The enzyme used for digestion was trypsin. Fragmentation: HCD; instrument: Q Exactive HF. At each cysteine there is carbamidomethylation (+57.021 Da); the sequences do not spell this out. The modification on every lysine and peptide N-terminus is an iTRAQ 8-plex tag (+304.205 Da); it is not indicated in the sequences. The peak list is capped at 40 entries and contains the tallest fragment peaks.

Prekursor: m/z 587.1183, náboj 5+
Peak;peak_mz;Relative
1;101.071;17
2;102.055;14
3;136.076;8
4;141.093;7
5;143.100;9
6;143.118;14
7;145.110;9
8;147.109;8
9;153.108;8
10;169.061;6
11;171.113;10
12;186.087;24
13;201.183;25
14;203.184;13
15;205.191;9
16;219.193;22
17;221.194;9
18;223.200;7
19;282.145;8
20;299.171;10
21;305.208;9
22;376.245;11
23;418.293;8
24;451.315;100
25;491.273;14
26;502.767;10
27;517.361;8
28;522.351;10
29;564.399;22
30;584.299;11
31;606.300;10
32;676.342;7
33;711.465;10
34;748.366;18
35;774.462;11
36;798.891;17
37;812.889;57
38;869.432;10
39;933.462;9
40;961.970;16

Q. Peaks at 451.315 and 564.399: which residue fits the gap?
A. Here the gap is 113.084, a match for leucine or isoleucine (L/I) with its residue mass of 113.084.

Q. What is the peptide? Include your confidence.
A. ADDELRYPSSGELQGIGQFLK
Certainty: 99%

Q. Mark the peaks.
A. 451.315 y1; 564.399 y2; 711.465 y3; 376.245 b1; 491.273 b2; 606.300 b3; 502.767 b6(2+); 584.299 b7(2+); 676.342 b9(2+); 748.366 b11(2+); 812.889 b12(2+); 869.432 b13(2+); 933.462 b14(2+); 961.970 b15(2+); 143.118 internal GI-CO; 171.113 internal GI; 186.087 internal QG; 299.171 internal LQG; 101.071 imm Q; 102.055 imm E; 136.076 imm Y

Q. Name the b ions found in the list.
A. b1, b2, b3, b6, b7, b9, b11, b12, b13, b14 and b15.

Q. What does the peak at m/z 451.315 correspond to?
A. m/z: 451.315 | Ion: y1 | Description: the last residue (K), charge 1+